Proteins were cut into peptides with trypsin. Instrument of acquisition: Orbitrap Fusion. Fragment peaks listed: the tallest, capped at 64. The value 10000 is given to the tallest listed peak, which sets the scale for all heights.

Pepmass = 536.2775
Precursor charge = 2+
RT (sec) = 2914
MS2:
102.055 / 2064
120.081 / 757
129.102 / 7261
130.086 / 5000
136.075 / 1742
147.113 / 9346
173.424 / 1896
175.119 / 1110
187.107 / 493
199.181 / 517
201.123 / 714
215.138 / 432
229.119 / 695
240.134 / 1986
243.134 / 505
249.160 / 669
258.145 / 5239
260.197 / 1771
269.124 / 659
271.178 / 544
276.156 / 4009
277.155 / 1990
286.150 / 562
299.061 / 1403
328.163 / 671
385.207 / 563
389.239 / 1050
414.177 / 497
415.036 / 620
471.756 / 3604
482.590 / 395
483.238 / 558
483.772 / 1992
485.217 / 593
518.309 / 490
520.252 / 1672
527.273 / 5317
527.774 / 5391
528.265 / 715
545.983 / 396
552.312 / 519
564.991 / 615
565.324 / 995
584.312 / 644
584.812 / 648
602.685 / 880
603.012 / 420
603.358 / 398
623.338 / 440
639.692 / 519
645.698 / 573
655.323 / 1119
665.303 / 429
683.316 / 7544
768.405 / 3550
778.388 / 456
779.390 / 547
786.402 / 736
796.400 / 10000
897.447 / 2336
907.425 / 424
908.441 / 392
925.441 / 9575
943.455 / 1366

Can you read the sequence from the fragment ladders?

The precursor at m/z 536.2775, charge 2+, has a neutral mass of 1070.540 Da.

The y-ion series, read from the C-terminus, with a start of 19.018 (water plus a proton):
y1 147.113: +128.095 = K
y2 276.156: +129.043 = E
y3 389.239: +113.083 = L/I
y5 623.338: +234.099 = a gap consistent with A + Y, or F + S, or H + P
y6 786.402: +163.064 = Y
MH+ exceeds the last y ion by 285.15, corresponding to a gap consistent with E + R, or V + W

b series from the N-terminal end, starting value H+ (1.007):
b2 286.150: +285.143 = a gap consistent with E + R, or V + W
b4 520.252: +234.102 = a gap consistent with A + Y, or F + S, or H + P
b5 683.316: +163.064 = Y
b6 796.400: +113.084 = L/I
b7 925.441: +129.041 = E
MH+ less water exceeds the last b ion by 128.10, corresponding to K

The complement of y 623.338 lies 71.03 from b 520.252: A

Reading, N- to C-terminus: [285.143]YAYLEK (unresolved stretches are given as masses). Mass does not tell L from I, so L stands for either.

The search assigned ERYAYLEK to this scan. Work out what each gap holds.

Gap 285.143 -> ER (285.144)
Total: 1070.540 Da calculated, 1070.540 Da from the precursor.

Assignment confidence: 99%
Identified fragments:
102.055	a1
129.102	y1-H2O
130.086	y1-NH3
136.075	Imm-Y
147.113	y1
215.138	int. LE-CO
243.134	int. LE
249.160	int. YL-CO
258.145	y2-H2O
269.124	b2-NH3
276.156	y2
277.155	int. YL
286.150	b2
389.239	y3
471.756	y7++
520.252	b4
527.273	parent-H2O++
527.774	parent-H2O++ 13C
623.338	y5
655.323	a5
665.303	b5-H2O
683.316	b5
768.405	a6
778.388	b6-H2O
786.402	y6
796.400	b6
897.447	a7
907.425	b7-H2O
925.441	b7